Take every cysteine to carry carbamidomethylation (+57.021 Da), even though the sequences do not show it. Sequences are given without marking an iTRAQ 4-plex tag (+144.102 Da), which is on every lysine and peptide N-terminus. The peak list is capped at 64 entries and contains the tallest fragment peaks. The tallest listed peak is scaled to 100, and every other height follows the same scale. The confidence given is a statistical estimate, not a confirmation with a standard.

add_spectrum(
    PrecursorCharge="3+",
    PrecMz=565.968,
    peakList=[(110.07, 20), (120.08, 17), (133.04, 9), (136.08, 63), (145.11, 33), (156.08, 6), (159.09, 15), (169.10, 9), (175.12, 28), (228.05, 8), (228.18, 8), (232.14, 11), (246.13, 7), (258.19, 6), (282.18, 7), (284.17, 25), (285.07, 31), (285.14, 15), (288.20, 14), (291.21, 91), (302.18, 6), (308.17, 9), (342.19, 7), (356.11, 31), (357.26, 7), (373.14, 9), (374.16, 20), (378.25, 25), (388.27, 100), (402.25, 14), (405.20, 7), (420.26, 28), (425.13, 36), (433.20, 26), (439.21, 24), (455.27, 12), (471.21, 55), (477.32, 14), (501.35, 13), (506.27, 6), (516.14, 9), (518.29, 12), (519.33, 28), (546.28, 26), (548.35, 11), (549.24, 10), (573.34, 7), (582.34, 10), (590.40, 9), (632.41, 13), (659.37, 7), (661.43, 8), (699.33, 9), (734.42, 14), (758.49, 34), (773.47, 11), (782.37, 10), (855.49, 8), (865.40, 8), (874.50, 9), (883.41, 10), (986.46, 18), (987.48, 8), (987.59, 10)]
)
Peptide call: YMPYTTYLVEK (prob. 99%)
PTMs: only the fixed ones
Chemical formula: C75[13C]6H122N14[15N]2O21S
Monoisotopic mass: 1694.8833 Da
Backbone bonds with an ion: 7 of 10
Taxon: Mus musculus
Order not fixed by the main ion series: P3-Y4, T5-Y7
Assignments: 136.08 immonium Y, 145.11 cleaved tag, 291.21 y1, 308.17 b1, 402.25 y2-18, 420.26 y2, 439.21 b2, 519.33 y3, 632.41 y4, 699.33 b4, 782.37 b5-18, 883.41 b6-18

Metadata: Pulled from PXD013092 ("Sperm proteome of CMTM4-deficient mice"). The sample was sourced from Mus musculus. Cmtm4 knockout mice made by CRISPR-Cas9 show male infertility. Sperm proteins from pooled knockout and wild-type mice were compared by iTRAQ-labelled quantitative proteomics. Experimental condition: material: sperm; itraq mix: Cmtm4 knockout and wild type. Proteolysis: trypsin. The mass spectrometer was Q Exactive.